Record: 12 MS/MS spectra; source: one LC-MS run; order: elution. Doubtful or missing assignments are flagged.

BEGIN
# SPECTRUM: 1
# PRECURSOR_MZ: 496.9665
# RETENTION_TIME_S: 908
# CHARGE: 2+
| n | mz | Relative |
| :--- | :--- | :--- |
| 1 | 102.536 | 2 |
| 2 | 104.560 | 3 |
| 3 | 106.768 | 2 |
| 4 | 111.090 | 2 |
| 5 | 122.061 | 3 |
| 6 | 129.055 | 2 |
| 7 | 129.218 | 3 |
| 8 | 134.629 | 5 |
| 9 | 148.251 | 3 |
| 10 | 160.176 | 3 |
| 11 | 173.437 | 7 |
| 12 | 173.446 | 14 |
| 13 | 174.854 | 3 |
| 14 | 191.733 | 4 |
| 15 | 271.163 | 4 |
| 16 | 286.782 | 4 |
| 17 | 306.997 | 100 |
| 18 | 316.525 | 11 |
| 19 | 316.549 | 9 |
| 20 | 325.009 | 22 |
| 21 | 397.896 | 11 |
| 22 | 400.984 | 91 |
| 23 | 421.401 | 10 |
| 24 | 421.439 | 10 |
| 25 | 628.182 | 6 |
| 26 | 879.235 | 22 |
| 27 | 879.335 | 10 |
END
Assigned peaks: no assignments
Top candidate: not identified

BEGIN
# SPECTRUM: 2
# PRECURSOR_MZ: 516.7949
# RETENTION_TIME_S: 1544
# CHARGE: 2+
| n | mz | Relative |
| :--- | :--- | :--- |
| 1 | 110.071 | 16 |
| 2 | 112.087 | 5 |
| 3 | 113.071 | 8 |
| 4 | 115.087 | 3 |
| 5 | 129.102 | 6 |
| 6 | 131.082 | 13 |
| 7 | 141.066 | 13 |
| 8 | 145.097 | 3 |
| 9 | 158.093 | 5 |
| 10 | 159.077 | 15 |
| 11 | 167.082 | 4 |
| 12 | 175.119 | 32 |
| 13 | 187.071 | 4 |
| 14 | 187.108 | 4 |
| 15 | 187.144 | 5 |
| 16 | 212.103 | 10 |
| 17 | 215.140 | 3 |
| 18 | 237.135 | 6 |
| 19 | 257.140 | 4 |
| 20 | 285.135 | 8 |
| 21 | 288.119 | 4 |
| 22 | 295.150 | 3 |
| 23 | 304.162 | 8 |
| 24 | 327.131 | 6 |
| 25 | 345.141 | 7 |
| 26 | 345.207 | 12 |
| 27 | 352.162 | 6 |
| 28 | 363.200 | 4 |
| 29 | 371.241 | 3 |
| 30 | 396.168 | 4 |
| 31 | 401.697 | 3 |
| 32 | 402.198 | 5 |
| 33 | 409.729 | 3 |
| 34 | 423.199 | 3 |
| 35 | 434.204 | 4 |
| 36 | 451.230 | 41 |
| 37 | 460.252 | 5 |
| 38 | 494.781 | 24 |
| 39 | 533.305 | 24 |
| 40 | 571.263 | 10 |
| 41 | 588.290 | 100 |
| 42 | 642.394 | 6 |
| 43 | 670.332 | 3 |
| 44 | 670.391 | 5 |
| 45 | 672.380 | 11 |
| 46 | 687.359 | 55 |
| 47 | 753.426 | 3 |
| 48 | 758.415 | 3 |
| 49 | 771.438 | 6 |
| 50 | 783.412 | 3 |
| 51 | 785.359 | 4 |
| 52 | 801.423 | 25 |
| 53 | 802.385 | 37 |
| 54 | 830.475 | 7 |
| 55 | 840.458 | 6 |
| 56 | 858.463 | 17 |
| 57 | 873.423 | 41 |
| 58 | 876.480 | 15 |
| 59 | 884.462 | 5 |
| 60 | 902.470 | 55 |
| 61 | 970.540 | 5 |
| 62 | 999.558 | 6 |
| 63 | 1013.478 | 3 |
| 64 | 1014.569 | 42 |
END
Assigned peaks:
175.119  y1
363.200  y3
533.305  y5
345.207  y6(2+)
409.729  y7(2+)
460.252  y8(2+)
215.140  b2
670.391  b6
771.438  b7
858.463  b8
158.093  y1-NH3
672.380  y6-NH3
801.423  y7-NH3
902.470  y8-NH3
753.426  b7-H2O
840.458  b8-H2O
187.144  a2
642.394  a6
830.475  a8
112.087  immonium R-NH3
Top candidate: ITERGITSR [99%]
Error: +2.8 ppm | Share of listed intensity explained: 29%
Likely also present: GTADVHFER, 2+, precursor 516.25. Ions: b2 159.077, y2 304.162, b4 345.141, y3 451.230, y4 588.290, y5 687.359, y6 802.385, y7 873.423

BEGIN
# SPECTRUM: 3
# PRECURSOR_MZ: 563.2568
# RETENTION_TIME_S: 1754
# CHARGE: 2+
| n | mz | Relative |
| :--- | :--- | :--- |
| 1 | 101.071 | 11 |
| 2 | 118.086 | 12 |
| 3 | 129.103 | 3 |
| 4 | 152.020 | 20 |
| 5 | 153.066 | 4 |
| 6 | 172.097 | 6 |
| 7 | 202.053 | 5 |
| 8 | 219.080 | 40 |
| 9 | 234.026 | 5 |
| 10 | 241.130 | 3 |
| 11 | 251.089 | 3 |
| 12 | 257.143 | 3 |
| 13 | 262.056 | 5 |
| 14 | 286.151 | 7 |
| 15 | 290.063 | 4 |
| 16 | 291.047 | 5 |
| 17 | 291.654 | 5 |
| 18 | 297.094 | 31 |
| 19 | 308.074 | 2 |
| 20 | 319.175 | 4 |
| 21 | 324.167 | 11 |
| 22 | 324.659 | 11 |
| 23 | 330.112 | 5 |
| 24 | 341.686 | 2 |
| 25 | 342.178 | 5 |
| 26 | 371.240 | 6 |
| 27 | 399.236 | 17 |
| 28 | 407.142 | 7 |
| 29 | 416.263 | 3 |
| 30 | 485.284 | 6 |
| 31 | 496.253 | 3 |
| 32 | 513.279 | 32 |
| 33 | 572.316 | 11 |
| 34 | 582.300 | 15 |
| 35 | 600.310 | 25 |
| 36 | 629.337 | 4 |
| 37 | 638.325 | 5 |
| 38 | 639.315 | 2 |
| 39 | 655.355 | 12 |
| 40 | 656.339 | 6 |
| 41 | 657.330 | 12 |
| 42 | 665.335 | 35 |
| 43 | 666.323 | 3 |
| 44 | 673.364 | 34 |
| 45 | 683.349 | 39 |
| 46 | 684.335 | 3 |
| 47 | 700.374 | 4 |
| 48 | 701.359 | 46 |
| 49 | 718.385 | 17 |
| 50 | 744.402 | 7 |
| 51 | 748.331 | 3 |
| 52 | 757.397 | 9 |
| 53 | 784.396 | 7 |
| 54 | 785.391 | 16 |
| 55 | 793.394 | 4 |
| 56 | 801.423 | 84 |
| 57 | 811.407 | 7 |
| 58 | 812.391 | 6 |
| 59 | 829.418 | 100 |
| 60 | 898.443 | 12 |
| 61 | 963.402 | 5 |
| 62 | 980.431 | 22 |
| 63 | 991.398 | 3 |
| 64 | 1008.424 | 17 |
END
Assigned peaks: no assignments
Top candidate: not identified

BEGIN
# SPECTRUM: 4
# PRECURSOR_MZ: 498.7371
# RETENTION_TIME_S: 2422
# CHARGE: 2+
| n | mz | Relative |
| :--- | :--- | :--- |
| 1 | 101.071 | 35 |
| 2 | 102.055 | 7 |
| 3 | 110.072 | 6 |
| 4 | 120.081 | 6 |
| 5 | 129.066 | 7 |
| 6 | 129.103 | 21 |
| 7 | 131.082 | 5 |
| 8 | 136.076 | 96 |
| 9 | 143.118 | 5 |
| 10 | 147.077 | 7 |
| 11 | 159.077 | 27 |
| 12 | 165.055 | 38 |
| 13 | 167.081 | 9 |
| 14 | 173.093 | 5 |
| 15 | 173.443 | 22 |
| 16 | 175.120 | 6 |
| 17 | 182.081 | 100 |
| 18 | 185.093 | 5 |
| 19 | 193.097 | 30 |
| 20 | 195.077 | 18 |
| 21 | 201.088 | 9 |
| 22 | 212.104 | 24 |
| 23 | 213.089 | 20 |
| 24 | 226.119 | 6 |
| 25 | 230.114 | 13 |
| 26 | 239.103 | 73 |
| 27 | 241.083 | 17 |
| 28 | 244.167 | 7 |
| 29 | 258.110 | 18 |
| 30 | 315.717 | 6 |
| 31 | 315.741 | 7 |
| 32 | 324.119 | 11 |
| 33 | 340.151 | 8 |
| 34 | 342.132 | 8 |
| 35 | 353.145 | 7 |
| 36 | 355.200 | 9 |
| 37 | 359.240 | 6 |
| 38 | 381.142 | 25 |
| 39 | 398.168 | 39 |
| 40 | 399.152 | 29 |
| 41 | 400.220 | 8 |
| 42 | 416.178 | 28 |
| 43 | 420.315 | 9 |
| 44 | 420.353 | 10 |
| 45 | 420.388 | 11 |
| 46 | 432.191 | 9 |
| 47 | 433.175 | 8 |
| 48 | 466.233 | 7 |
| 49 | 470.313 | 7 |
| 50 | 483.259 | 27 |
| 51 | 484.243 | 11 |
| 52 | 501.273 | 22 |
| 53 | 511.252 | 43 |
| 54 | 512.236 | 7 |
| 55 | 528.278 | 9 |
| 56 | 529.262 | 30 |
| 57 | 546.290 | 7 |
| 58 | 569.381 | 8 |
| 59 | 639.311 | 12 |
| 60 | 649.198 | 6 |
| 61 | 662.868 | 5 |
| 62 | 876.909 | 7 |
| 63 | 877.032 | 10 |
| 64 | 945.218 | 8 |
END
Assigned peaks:
182.081  y1
239.103  y2
340.151  y3
258.110  b2
416.178  b4
529.262  b5
241.083  b2-NH3
342.132  b3-NH3
398.168  b4-H2O
399.152  b4-NH3
511.252  b5-H2O
512.236  b5-NH3
639.311  b6-H2O
101.071  a1
230.114  a2
131.082  int. TG-CO
159.077  int. TG
400.220  int. TGIQ
102.055  immonium E
136.076  immonium Y
Top candidate: QETGIQTGY [99%]
Error: +3.7 ppm | Share of listed intensity explained: 55%

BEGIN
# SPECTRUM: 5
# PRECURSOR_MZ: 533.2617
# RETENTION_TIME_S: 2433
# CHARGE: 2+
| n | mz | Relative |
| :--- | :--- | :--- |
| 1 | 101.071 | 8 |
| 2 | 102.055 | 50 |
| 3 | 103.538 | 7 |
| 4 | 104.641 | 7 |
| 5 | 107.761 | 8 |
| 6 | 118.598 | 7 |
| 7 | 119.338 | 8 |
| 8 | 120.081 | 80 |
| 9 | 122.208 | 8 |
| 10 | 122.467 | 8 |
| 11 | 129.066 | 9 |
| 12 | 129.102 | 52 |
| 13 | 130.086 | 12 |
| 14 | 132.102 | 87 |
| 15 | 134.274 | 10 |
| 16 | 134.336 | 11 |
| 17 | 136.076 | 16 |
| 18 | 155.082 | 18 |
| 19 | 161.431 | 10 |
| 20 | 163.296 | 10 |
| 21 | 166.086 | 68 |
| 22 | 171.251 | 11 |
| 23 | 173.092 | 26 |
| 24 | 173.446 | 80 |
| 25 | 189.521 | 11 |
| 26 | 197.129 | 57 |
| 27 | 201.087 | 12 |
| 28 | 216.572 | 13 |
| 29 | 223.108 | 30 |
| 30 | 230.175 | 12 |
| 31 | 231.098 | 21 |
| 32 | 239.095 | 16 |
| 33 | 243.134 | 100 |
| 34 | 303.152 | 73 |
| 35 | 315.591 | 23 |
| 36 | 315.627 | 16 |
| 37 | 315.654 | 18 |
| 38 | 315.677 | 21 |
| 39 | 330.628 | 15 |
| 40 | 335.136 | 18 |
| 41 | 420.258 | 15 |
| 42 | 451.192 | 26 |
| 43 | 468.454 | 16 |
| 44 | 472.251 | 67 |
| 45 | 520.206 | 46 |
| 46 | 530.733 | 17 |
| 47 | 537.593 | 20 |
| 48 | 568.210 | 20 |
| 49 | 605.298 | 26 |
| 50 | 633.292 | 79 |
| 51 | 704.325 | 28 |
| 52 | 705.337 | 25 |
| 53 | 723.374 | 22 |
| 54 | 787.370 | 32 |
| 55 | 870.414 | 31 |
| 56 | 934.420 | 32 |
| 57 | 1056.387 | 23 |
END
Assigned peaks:
132.102  y1
520.206  b4
633.292  b5
704.325  b6
934.420  b8
243.134  y2-H2O
787.370  b7-H2O
870.414  b8-CH4SO
605.298  a5
102.055  immonium E
Top candidate: KEM[Oxidation]DIATEI [85%]; or anything else [15%]
Error: +2.7 ppm | Share of listed intensity explained: 32%

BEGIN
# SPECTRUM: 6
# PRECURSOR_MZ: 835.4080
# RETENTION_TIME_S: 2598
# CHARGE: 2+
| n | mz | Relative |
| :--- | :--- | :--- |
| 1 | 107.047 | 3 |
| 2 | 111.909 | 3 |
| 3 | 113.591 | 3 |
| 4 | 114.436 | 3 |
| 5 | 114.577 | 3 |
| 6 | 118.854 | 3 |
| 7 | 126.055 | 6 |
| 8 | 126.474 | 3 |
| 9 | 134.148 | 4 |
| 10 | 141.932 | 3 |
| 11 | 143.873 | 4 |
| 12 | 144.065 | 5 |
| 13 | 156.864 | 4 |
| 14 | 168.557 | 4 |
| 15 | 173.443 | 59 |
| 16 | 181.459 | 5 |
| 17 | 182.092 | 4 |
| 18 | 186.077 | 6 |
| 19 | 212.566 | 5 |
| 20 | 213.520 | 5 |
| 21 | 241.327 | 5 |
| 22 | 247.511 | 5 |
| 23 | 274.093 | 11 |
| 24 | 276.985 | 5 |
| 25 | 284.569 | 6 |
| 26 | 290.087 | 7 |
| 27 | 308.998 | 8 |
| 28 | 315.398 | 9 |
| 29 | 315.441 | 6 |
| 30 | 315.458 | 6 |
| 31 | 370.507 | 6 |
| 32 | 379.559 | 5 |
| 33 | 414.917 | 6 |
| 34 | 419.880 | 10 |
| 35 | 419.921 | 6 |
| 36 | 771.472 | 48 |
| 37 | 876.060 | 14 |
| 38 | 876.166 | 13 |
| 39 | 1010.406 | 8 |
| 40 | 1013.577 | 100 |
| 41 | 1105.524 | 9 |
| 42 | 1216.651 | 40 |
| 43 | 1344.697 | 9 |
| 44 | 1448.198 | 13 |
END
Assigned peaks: no assignments
Top candidate: not identified

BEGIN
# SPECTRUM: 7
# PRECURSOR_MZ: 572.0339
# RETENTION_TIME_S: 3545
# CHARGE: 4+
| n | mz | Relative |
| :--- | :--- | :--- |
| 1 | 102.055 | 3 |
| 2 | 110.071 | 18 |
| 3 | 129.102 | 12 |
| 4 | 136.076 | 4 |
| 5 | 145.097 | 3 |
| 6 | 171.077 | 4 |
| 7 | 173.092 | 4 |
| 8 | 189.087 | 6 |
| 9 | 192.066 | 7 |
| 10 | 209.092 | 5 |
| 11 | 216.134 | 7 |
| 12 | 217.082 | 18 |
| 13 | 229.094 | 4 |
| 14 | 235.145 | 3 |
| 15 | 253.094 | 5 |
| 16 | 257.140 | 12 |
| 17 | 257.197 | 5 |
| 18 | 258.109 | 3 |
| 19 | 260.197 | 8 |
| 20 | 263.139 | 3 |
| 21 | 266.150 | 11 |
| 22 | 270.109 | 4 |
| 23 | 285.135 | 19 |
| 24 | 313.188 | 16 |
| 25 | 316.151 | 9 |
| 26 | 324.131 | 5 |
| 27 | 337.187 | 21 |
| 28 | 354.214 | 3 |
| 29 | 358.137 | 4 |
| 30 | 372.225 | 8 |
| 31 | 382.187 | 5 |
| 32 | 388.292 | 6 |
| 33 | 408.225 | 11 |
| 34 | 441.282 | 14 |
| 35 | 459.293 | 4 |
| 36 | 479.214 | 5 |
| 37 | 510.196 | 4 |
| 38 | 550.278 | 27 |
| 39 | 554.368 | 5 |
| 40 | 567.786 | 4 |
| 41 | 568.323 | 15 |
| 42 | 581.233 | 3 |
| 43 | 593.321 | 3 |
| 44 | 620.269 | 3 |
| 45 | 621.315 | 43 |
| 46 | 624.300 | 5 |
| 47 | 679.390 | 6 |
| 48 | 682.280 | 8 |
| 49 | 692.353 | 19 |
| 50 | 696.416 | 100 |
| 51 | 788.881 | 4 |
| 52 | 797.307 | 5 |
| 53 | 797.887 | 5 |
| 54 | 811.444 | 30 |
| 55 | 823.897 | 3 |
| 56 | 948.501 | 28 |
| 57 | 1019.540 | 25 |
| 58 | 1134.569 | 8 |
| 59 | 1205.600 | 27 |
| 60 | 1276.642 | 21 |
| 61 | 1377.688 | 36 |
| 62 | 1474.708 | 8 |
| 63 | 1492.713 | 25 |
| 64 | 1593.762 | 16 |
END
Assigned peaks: no assignments
Top candidate: no confident match

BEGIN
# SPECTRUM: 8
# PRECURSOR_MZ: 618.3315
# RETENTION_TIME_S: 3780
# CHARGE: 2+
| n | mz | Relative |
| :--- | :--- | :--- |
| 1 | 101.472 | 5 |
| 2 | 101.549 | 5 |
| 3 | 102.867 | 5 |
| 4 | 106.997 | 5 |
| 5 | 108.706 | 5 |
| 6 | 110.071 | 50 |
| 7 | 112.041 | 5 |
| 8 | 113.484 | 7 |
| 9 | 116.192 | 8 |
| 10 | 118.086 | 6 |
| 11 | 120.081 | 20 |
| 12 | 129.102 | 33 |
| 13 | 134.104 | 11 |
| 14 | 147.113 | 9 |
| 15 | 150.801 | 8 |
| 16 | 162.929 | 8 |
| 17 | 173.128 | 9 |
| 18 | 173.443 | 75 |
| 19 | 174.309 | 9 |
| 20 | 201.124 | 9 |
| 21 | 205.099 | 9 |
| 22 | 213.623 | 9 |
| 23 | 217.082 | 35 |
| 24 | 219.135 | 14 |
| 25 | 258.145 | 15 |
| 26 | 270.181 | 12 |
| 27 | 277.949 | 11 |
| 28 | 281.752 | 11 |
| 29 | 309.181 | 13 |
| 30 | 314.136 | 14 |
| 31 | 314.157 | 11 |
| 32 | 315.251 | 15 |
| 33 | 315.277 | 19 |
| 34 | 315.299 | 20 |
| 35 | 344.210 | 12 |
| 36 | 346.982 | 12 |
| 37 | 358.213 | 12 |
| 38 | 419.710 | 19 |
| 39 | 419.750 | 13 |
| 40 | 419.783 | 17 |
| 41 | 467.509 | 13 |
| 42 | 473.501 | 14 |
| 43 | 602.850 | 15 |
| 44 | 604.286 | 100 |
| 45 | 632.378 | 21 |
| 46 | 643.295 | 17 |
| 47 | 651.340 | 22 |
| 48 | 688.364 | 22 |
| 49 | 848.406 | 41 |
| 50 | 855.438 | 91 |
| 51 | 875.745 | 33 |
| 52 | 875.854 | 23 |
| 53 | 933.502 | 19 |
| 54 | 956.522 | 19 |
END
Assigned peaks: no assignments
Top candidate: no peptide assigned

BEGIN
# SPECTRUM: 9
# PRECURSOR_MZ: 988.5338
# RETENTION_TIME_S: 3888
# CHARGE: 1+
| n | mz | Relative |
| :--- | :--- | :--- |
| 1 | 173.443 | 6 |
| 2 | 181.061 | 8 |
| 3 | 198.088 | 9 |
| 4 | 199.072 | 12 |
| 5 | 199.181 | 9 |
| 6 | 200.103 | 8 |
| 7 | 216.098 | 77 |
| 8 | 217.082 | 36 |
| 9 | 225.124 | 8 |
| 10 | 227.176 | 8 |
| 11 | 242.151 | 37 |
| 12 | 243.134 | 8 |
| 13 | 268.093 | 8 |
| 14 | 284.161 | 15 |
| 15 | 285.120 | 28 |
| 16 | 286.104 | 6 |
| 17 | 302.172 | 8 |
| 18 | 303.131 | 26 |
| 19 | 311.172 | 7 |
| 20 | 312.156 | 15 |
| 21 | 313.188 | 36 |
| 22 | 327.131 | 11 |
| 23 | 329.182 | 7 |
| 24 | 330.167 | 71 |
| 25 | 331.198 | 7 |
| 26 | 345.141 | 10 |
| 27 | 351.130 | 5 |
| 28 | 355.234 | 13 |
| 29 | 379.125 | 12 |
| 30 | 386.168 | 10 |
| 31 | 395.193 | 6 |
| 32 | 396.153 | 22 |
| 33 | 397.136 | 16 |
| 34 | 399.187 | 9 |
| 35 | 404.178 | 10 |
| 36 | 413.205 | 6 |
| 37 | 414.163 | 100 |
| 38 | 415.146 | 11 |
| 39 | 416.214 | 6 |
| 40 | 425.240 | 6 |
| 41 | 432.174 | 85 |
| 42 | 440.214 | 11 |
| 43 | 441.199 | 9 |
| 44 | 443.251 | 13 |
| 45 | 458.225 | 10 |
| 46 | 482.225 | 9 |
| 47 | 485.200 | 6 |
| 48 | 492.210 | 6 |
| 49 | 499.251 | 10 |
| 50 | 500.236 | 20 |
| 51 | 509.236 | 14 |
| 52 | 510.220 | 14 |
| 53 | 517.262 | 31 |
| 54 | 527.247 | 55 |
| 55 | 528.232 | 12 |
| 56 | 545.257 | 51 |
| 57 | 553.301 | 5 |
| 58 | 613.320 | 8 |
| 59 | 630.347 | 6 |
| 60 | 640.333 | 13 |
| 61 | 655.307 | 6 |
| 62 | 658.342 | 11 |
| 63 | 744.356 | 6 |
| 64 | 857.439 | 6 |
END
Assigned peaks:
331.198  y3
216.098  b2
303.131  b3
432.174  b4
545.257  b5
658.342  b6
857.439  b8
313.188  y3-H2O
414.163  b4-H2O
415.146  b4-NH3
527.247  b5-H2O
528.232  b5-NH3
640.333  b6-H2O
404.178  a4
517.262  a5
630.347  a6
199.072  int. SE-H2O
199.181  int. II-CO
200.103  int. QA
217.082  int. SE
225.124  int. EI-H2O
227.176  int. II
242.151  int. IQ
243.134  int. EI
312.156  int. SEI-H2O
327.131  int. QSE-H2O
330.167  int. SEI
345.141  int. QSE
355.234  int. IIQ
443.251  int. SEII
458.225  int. QSEI
Top candidate: SQSEIIQAI [95%]
Error: +2.9 ppm | Share of listed intensity explained: 71%

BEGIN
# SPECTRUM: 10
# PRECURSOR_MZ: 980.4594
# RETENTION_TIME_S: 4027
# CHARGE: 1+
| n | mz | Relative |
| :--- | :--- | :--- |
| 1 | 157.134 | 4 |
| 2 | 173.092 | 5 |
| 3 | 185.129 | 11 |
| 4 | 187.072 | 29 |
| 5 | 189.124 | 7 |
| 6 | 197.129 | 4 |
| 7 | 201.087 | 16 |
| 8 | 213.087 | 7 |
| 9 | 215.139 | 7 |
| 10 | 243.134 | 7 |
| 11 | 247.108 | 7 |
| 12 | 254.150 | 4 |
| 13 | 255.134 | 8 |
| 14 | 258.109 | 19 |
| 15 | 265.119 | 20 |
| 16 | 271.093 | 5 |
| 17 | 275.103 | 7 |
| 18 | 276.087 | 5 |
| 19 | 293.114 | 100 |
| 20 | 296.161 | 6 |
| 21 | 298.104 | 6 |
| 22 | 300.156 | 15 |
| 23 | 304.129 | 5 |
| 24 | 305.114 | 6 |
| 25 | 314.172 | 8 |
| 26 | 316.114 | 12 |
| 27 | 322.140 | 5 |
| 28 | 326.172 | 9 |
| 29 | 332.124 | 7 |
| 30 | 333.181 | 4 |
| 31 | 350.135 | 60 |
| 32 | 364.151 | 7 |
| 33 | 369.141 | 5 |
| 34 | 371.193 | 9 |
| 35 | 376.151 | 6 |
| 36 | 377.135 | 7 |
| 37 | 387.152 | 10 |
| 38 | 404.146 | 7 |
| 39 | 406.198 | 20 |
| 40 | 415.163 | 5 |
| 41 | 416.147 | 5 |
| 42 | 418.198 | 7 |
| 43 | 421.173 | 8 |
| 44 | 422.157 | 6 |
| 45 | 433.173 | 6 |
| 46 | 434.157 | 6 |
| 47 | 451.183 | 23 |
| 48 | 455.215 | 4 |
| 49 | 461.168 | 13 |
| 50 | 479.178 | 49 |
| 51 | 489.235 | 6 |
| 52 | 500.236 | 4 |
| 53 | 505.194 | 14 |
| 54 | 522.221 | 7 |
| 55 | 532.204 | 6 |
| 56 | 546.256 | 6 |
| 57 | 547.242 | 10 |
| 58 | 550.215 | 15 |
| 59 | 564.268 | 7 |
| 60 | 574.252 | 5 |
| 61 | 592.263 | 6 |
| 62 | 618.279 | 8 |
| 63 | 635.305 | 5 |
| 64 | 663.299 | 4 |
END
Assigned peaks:
189.124  y2
187.072  b2
350.135  b3
479.178  b4
592.263  b5
663.299  b6
300.156  y3-H2O
371.193  y4-H2O
461.168  b4-H2O
574.252  b5-H2O
322.140  a3
451.183  a4
564.268  a5
635.305  a6
258.109  int. AEG
296.161  int. EIA-H2O
314.172  int. EIA
404.146  int. EYE-H2O
406.198  int. YEI
422.157  int. EYE
Top candidate: GEYEIAEGI [95%]
Error: +2.3 ppm | Share of listed intensity explained: 42%

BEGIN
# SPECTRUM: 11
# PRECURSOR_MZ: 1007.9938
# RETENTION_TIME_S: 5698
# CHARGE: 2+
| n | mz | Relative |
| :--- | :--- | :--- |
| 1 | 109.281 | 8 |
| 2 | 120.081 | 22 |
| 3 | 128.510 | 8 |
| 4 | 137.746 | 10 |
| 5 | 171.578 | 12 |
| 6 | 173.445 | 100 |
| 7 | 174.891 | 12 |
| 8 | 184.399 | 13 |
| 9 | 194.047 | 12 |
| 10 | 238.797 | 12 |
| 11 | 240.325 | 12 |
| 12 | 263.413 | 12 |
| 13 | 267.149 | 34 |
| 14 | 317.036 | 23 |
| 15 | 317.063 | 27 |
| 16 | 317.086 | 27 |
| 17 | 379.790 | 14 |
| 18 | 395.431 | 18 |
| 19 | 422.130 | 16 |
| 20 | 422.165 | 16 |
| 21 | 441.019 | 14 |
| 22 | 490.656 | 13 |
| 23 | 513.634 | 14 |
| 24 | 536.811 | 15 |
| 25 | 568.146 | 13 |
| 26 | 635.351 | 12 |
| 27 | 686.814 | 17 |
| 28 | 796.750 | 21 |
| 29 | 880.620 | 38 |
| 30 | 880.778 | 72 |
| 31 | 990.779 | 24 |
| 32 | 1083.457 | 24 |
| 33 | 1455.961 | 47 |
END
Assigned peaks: no assignments
Top candidate: unassigned

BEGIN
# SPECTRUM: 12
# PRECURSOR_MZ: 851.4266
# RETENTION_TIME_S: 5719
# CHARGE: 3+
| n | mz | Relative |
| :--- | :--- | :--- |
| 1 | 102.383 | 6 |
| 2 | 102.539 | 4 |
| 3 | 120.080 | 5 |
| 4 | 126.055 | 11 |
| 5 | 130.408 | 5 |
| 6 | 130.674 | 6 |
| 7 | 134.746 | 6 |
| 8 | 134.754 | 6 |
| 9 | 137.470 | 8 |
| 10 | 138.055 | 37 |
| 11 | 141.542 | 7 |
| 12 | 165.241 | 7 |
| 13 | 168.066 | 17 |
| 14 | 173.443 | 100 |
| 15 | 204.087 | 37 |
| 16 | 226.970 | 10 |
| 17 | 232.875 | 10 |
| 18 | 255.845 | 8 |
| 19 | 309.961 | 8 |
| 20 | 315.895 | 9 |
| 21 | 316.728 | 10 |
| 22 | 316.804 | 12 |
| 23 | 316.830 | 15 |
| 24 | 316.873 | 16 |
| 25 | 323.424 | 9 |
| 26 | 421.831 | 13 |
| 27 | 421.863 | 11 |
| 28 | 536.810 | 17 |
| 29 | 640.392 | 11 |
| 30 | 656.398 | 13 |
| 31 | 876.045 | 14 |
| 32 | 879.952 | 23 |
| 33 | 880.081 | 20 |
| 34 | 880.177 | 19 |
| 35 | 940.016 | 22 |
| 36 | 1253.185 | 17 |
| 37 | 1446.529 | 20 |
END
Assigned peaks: no assignments
Top candidate: none found

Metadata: Source organism: Homo sapiens. The spectra come from peptides that were not subjected to protease digestion. MS instrument: Orbitrap Fusion.